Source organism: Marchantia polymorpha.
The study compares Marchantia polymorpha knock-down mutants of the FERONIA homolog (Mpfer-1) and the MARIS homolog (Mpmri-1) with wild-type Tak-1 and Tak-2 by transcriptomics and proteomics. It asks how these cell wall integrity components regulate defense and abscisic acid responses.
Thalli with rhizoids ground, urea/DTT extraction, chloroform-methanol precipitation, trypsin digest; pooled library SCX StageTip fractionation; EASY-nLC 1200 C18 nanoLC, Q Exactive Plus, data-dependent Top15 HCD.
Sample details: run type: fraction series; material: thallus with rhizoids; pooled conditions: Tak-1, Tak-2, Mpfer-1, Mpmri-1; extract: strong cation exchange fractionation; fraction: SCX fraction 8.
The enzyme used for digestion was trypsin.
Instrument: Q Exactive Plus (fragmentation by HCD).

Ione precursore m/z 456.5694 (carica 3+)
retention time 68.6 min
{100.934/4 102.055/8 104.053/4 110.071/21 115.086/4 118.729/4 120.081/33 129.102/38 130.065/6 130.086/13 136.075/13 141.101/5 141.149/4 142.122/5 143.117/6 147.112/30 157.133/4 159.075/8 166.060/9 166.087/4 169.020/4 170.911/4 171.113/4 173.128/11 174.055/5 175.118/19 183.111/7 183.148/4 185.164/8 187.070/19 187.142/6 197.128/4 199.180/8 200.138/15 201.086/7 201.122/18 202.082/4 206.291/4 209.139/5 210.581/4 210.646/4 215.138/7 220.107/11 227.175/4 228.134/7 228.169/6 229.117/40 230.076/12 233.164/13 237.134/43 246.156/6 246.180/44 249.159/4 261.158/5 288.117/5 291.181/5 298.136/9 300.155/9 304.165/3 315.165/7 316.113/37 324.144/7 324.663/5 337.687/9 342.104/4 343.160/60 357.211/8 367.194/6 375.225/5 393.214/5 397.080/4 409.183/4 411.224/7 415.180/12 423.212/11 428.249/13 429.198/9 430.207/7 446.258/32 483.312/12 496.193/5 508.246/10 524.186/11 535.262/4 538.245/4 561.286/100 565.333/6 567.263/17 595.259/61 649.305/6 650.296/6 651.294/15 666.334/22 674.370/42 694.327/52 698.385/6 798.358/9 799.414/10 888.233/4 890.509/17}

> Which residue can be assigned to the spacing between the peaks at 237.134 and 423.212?
Here the gap is 186.078, a match for tryptophan (W) with its residue mass of 186.079.

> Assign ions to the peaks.
y1 +K 147.112 | y2 +V 246.180 | y3 +E 375.225 | y4 +A 446.258 | y5 +D 561.286 | y6 +I 674.370 | y6(2+) 337.687 | b2 +VH 237.134 | b3 +W 423.212 | b5 +DG 595.259 | b5(2+) 298.136 | b6 +V 694.327 | y1-H2O 129.102 | y1-NH3 130.086 | y2-H2O 228.169 | y3-H2O 357.211 | y4-H2O 428.249 | a2 209.139 | a5 567.263 | a6 666.334 | internal-IDA 300.155 | internal-DAE 316.113 | internal-DAEV 415.180 | internal-IDAE 429.198 | internal-HWDG 496.193 | E immonium 102.055 | H immonium 110.071

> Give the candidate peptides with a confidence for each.
VHWDGVIDAEVK
Estimated confidence: 0.99
Not ruled out: none

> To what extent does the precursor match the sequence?
Theoretical m/z 456.5700; mass error -1.3 ppm.

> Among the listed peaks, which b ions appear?
b2, b3, b5 and b6.

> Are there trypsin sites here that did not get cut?
No missed sites.